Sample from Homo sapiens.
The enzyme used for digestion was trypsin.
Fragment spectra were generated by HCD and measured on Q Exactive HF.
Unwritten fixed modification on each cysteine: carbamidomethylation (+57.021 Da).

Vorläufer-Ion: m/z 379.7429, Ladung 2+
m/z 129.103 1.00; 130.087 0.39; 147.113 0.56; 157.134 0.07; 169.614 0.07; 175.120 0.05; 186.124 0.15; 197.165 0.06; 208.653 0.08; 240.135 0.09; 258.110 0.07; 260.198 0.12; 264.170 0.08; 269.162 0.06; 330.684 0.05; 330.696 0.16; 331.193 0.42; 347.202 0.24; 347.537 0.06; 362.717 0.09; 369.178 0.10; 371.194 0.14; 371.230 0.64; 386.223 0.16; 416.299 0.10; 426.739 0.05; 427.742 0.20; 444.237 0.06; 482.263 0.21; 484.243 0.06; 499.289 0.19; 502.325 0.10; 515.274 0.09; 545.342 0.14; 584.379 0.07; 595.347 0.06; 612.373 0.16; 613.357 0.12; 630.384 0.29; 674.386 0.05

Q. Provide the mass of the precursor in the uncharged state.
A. Using (m/z − 1.00728) × 2, the mass is 757.471 Da.

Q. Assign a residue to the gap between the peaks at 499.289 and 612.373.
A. The spacing of 113.084 matches leucine or isoleucine (L/I), whose residue mass is 113.084.

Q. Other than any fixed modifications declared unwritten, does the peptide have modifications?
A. No, there is none to report.

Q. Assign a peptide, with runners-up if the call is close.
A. KAGELIK
Chance of being right: 85%
Also possible: KGIEALK, 10%
More than one peptide fits the precursor and some of the fragments.

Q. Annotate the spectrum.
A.
129.103 y1-H2O
130.087 y1-NH3
147.113 y1
240.135 b3-NH3
258.110 internal AGE
260.198 y2
369.178 b4-NH3
371.194 internal AGEL
371.230 p-NH3^2
482.263 b5-NH3
499.289 b5
502.325 y4
584.379 a6
595.347 b6-NH3
612.373 b6
613.357 y6-NH3
630.384 y6

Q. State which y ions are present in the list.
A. y1, y2, y4 and y6.

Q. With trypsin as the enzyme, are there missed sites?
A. It contains 1, located after K1.